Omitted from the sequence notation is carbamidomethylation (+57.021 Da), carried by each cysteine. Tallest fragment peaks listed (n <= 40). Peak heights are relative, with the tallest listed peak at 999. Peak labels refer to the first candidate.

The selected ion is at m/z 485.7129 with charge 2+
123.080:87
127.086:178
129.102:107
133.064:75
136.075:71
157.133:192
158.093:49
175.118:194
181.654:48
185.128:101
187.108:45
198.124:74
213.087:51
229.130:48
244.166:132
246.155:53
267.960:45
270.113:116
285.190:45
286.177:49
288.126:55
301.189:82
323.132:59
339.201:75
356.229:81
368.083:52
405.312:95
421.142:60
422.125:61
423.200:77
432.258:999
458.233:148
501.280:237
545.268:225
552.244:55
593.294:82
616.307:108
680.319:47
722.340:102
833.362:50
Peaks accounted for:
244.166 y2 +PK
301.189 y3 +G
593.294 y5 +YE
722.340 y6 +E
129.102 y1-18
136.075 immonium Y
What it could be:
  M(ox)TEYEGPK, probability 0.90
Mods: oxidation on M1 | Elemental formula: C41H63N9O16S | Theoretical neutral mass: 969.4113 Da | Precursor error: -0.1 ppm | Bonds covered: 4 of 7 | Protein: Bacterioferritin BfrB (bfrB, P9WNE5) | Position in protein: 1-8 | Organism: Mycobacterium tuberculosis | Measured neutral mass: 969.411 Da

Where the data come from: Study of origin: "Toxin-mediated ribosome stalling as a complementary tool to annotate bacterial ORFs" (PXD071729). Derived from Mycobacterium tuberculosis H37Rv. The study uses induction of the ribosome-stalling toxin VapC4 in Mycobacterium tuberculosis to find newly synthesized proteins and help annotate open reading frames. A vapC4 expression plasmid was induced (or not) with anhydrotetracycline in a parental strain and a vapBC4 deletion strain, and nascent proteins were labelled and enriched. The digesting enzyme was trypsin. Spectra from Orbitrap Eclipse.